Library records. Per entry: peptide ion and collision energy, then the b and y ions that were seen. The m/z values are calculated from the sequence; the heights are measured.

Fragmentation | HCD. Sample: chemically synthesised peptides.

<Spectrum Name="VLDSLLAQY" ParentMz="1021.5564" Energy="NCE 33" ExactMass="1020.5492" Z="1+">
<mzs>213.160 310.140 328.187 381.177 415.219 494.261 528.303 641.387 712.424</mzs>
<intensities>40 29 44 14 95 7 100 33 16</intensities>
<ion>"b2" "y2" "b3" "y3" "b4" "y4" "b5" "b6" "b7"</ion>
</Spectrum>

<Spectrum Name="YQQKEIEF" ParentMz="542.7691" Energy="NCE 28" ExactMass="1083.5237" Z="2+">
<mzs>166.086 292.129 295.129 339.166 395.708 420.188 460.230 461.237 665.350 677.325 790.409 793.409 919.452 921.468</mzs>
<intensities>100 65 14 11 7 15 13 8 31 40 53 62 52 11</intensities>
<ion>"y1" "b2" "y2" "b5(2+)" "b6(2+)" "b3" "b7(2+)" "y7(2+)" "y5" "b5" "b6" "y6" "b7" "y7"</ion>
</Spectrum>

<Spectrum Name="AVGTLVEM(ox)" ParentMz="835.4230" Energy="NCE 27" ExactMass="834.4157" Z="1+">
<mzs>166.053 171.113 228.134 295.096 329.182 394.164 442.266 507.248 541.334 608.296 665.317 670.377 764.386</mzs>
<intensities>30 6 3 59 30 65 100 28 51 7 20 19 2</intensities>
<ion>"y1" "b2" "b3" "y2" "b4" "y3" "b5" "y4" "b6" "y5" "y6" "b7" "y7"</ion>
</Spectrum>

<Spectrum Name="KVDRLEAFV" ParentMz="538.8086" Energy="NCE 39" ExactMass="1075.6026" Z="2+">
<mzs>118.086 228.171 250.153 265.155 306.695 343.198 371.216 406.735 465.234 480.269 499.299 578.318 612.383 734.420 741.425 812.462 849.446 948.515 959.531</mzs>
<intensities>57 3 4 62 2 4 36 37 2 13 16 2 8 18 83 100 71 66 30</intensities>
<ion>"y1" "b2" "b4(2+)" "y2" "b5(2+)" "b3" "b6(2+)" "b7(2+)" "y4" "b8(2+)" "b4" "y5" "b5" "y6" "b6" "b7" "y7" "y8" "b8"</ion>
</Spectrum>

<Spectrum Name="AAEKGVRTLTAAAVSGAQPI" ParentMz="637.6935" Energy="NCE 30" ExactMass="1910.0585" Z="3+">
<mzs>132.102 143.081 229.155 585.336 620.854 670.388 712.410 713.904 742.409 777.934 841.963 1027.589 1098.615 1169.664 1240.701 1339.769 1554.860</mzs>
<intensities>3 2 100 9 29 13 1 6 9 9 11 1 2 3 4 3 1</intensities>
<ion>"y1" "b2" "y2" "b12(2+)" "b13(2+)" "b14(2+)" "b7" "b15(2+)" "y8" "b17(2+)" "b18(2+)" "b10" "y12" "b12" "b13" "b14" "b17"</ion>
</Spectrum>

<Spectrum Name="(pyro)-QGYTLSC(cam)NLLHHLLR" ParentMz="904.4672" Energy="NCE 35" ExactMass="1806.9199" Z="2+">
<mzs>175.119 288.203 332.124 401.287 433.172 538.346 546.256 631.843 633.288 675.405 688.385 738.909 788.489 901.573 1015.616 1020.445 1175.647 1262.679 1270.589 1375.763 1407.647</mzs>
<intensities>38 27 17 37 83 88 22 23 23 100 11 6 50 20 33 19 41 97 8 16 6</intensities>
<ion>"y1" "y2" "b3" "y3" "b4" "y4" "b5" "y10(2+)" "b6" "y5" "y11(2+)" "y12(2+)" "y6" "y7" "y8" "b9" "y9" "y10" "b11" "y11" "b12"</ion>
</Spectrum>

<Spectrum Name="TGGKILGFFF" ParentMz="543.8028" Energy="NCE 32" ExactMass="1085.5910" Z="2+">
<mzs>159.076 166.086 313.155 344.193 387.729 457.277 570.361 627.382 774.451 921.519 928.529</mzs>
<intensities>6 81 52 9 5 17 17 26 100 14 6</intensities>
<ion>"b2" "y1" "y2" "b4" "b8(2+)" "b5" "b6" "b7" "b8" "b9" "y8"</ion>
</Spectrum>

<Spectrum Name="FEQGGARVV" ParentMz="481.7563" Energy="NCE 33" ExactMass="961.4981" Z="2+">
<mzs>118.086 217.155 251.161 277.118 279.672 343.701 373.256 405.177 444.293 501.314 558.336 686.394 815.437</mzs>
<intensities>6 4 3 24 1 2 7 2 5 17 100 93 18</intensities>
<ion>"y1" "y2" "y5(2+)" "b2" "y6(2+)" "y7(2+)" "y3" "b3" "y4" "y5" "y6" "y7" "y8"</ion>
</Spectrum>

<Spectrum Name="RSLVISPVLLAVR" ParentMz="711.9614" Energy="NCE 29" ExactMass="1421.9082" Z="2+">
<mzs>175.119 244.140 274.187 426.769 456.293 483.311 539.853 569.377 575.371 656.409 767.514 852.530 854.546 965.614 967.630 1078.698 1149.735 1179.782 1248.804 1266.814</mzs>
<intensities>100 11 10 11 11 39 38 10 27 9 14 18 18 33 11 28 20 10 45 47</intensities>
<ion>"y1" "b2" "y2" "b8(2+)" "b4" "b9(2+)" "b10(2+)" "b5" "b11(2+)" "b6" "y7" "b8" "y8" "b9" "y9" "b10" "b11" "y11" "b12" "y12"</ion>
</Spectrum>

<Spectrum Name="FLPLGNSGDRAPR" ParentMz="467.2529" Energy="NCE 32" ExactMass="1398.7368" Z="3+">
<mzs>175.119 250.159 261.160 272.172 343.209 436.720 465.231 499.310 521.773 570.299</mzs>
<intensities>4 6 5 2 2 2 53 5 51 100</intensities>
<ion>"y1" "y4(2+)" "b2" "y2" "y3" "y8(2+)" "y9(2+)" "y4" "y10(2+)" "y11(2+)"</ion>
</Spectrum>